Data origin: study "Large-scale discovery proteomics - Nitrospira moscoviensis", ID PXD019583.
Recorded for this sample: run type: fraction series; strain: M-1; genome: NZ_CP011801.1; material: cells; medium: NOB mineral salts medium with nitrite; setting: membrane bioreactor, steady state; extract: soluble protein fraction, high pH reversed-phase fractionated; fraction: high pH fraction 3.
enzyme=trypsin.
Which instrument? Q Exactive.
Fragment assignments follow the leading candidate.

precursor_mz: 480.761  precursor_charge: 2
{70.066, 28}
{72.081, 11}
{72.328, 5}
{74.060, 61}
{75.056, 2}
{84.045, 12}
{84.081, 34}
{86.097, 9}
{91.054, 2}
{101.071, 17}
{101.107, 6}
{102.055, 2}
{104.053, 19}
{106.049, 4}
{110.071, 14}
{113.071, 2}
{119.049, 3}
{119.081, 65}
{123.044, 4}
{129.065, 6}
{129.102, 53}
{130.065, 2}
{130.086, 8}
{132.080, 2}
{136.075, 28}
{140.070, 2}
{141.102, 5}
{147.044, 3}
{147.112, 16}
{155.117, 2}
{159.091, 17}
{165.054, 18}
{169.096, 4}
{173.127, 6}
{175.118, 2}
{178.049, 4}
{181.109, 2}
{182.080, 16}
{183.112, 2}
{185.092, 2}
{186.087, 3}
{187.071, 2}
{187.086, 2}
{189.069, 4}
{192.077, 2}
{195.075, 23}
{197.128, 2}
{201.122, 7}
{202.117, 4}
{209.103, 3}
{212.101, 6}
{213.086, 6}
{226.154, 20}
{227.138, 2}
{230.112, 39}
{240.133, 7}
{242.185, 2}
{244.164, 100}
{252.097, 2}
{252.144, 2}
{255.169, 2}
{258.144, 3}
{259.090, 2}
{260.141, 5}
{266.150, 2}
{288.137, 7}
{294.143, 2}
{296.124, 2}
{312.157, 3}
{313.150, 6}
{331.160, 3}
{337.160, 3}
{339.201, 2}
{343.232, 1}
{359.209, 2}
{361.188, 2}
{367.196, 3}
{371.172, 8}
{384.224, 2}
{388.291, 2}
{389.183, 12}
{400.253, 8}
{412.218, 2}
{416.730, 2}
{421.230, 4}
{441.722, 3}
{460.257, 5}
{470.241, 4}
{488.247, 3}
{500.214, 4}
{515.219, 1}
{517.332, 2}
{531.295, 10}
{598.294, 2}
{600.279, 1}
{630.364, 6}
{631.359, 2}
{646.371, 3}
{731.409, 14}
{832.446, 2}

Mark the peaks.
- 147.11: y1+ +K
- 244.16: y2+ +P
- 343.23: y3+ +V
- 400.25: y4+ +G
- 531.30: y5+ +M
- 266.15: y5++
- 630.36: y6+ +V
- 731.41: y7+ +T
- 230.11: b2+ +TQ
- 331.16: b3+ +T
- 129.10: y1-H2O+
- 130.09: y1-NH3+
- 226.15: y2-H2O+
- 227.14: y2-NH3+
- 421.23: y8-H2O++
- 212.10: b2-H2O+
- 213.09: b2-NH3+
- 313.15: b3-H2O+
- 412.22: b4-H2O+
- 600.28: b6-H2O+
- 74.06: a1+
- 202.12: a2+
- 173.13: internal TV-CO
- 183.11: internal TV-H2O
- 189.07: internal MG
- 197.13: internal VP
- 201.12: internal TV
- 288.14: internal VMG
- 389.18: internal TVMG
- 70.07: Imm-P
- 72.08: Imm-V
- 84.05: Imm-Q-NH3
- 84.08: Imm-K-NH3
- 101.07: Imm-Q
- 101.11: Imm-K
- 104.05: Imm-M

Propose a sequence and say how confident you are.
TQTVMGVPK
Confidence in the match: 99%
Alternatives: n/a

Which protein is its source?
Putative NiFe hydrogenase small subunit (hupS, A0A088NA13), residues 279 to 287.

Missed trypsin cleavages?
Missed cleavages: none.

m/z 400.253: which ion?
At m/z 400.253: y4+, corresponding to the last 4 residues (GVPK), charge 1+.

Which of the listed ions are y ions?
y1, y2, y3, y4, y5, y6 and y7.